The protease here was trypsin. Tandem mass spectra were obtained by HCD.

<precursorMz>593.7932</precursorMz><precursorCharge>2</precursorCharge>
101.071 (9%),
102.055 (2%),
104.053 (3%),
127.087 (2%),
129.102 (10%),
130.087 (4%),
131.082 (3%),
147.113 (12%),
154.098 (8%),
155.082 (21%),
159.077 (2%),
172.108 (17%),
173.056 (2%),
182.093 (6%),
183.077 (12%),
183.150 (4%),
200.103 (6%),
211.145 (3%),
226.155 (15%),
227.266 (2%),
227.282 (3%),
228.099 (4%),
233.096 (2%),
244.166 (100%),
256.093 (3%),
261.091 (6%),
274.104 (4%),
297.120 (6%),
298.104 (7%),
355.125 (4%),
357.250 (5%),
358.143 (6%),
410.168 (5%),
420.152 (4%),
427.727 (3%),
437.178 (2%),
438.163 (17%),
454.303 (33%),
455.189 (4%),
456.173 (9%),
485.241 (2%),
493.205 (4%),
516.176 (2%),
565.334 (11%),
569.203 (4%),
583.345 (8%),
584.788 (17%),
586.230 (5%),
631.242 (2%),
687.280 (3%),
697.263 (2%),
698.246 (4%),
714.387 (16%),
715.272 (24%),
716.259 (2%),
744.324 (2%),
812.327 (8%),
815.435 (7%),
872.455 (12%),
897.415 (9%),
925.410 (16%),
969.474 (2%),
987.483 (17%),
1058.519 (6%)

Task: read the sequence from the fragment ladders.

The precursor, m/z 593.7932 with charge state 2+, has neutral mass 1185.572 Da.

Take water plus a proton (19.018) as the start and read the y series from the C-terminus:
y1 147.113: +128.095 = K
y2 244.166: +97.053 = P
y3 357.250: +113.084 = L/I
y4 454.303: +97.053 = P
y5 583.345: +129.042 = E
y6 714.387: +131.042 = M
y7 815.435: +101.048 = T
y8 872.455: +57.020 = G
y9 987.483: +115.028 = D
y10 1058.519: +71.036 = A
The whole peptide (MH+) lies 128.06 above the last y ion, matching Q

Peptide match QADGTMEPLPK; calc. mass 1185.570 Da. The steps do not tell L from I, so the letters chosen there are not shown by the ladders.

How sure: secure, 99%
Peak annotations: 101.071 is a1, 102.055 is imm E, 104.053 is imm M, 129.102 is y1-H2O, 130.087 is y1-NH3, 131.082 is internal GT-CO, 147.113 is y1, 159.077 is internal GT, 172.108 is a2, 173.056 is internal DG, 182.093 is b2-H2O, 183.077 is b2-NH3, 183.150 is internal PL-CO, 200.103 is b2, 211.145 is internal PL, 226.155 is y2-H2O, 233.096 is internal TM, 244.166 is y2, 256.093 is internal DGT-H2O, 261.091 is internal ME, 274.104 is internal DGT, 297.120 is b3-H2O, 298.104 is b3-NH3, 355.125 is b4-NH3, 357.250 is y3, 358.143 is internal MEP, 427.727 is y8-H2O++, 454.303 is y4, 455.189 is b5-H2O, 456.173 is b5-NH3, 485.241 is y9-H2O++, 565.334 is y5-H2O, 583.345 is y5, 584.788 is p-H2O++, 586.230 is b6-H2O, 714.387 is y6, 715.272 is b7-H2O, 716.259 is b7-NH3, 812.327 is b8-H2O, 815.435 is y7, 872.455 is y8, 925.410 is b9-H2O, 969.474 is y9-H2O, 987.483 is y9, 1058.519 is y10